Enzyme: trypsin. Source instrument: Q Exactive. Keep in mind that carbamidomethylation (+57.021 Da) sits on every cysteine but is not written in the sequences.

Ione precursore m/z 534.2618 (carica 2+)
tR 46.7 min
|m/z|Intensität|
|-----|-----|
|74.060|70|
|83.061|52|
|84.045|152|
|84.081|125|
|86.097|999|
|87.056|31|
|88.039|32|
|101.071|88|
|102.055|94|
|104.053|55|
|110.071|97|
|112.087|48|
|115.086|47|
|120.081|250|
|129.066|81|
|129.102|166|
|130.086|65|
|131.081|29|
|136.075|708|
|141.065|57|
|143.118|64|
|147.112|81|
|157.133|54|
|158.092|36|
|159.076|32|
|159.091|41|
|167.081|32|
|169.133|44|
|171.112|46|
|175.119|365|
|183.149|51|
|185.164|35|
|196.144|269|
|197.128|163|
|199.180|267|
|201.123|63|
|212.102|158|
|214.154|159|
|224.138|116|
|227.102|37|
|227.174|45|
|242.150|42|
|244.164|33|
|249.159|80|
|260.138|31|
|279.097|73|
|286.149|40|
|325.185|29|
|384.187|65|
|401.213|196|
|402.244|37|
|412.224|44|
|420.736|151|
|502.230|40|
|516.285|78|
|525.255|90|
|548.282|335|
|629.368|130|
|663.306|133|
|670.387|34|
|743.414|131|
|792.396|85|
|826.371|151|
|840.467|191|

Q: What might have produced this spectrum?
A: QLYDFPER (99%)

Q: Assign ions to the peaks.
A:
* 86.097 = imm(L/I)
* 136.075 = imm(Y)
* 175.119 = y1
* 548.282 = y4
* 120.081 = imm(F)
* 401.213 = y3
* 214.154 = a2
* 84.045 = imm(E-H2O)
* 826.371 = y6
* 663.306 = y5
* 224.138 = b2-H2O
* 102.055 = imm(E)
* 525.255 = precursor-H2O^2
* 101.071 = a1
* 279.097 = int. YD
* 384.187 = y3-NH3
* 112.087 = imm(R-NH3)
* 242.150 = b2
* 286.149 = y2-H2O
* 502.230 = b4-H2O
* 227.102 = int. PE
* 158.092 = y1-NH3
* 88.039 = imm(D)

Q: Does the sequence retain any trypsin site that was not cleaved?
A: No site was missed.

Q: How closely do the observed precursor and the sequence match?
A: With a calculated m/z of 534.2615, the error comes to +0.6 ppm.

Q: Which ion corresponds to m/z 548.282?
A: Assignment for m/z 548.282: y4, i.e. the last 4 residues (FPER), charge 1+.

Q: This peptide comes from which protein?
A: Acetyl-CoA carboxylase (PANT1444_LOCUS14218, A0A7S0HNJ0), residues 1038 to 1045; number of other genes with the same peptide: 1.